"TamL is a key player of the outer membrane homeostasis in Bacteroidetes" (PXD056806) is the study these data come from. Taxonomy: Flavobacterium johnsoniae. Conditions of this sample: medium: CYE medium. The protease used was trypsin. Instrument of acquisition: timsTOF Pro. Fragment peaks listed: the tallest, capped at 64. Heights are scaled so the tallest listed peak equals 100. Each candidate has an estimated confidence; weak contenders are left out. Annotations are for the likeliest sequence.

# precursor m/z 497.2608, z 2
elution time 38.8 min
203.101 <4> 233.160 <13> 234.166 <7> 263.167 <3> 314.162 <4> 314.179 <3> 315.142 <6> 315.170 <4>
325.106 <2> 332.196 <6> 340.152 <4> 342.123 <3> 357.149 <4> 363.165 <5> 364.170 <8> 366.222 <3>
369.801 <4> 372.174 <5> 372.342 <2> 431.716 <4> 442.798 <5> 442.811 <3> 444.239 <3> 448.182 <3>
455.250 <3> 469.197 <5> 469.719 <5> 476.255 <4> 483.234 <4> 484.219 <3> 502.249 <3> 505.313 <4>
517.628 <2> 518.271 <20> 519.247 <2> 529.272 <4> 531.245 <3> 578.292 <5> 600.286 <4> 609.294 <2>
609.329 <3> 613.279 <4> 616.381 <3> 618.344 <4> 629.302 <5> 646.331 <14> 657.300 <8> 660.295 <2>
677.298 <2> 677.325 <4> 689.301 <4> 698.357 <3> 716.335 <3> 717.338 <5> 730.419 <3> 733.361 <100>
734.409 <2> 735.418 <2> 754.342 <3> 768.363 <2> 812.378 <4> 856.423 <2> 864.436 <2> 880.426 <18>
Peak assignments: int. QW 315.142 | y3-NH3 315.170 | y3 332.196 | int. FSQ 363.165 | y7-H2O++ 431.716 | b4 476.255 | y4 518.271 | y5-NH3 629.302 | y5 646.331 | y6-NH3 716.335 | y6 733.361 | y7 880.426
Ranked matches:
- LFSQWQGK (prob. 99%)
Molecular formula: C47H68N12O12
Precursor mass error: -0.9 ppm
Intensity explained: 49%
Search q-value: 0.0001
Measured neutral mass: 992.507 Da
Stretches of unproven order: Q6-K8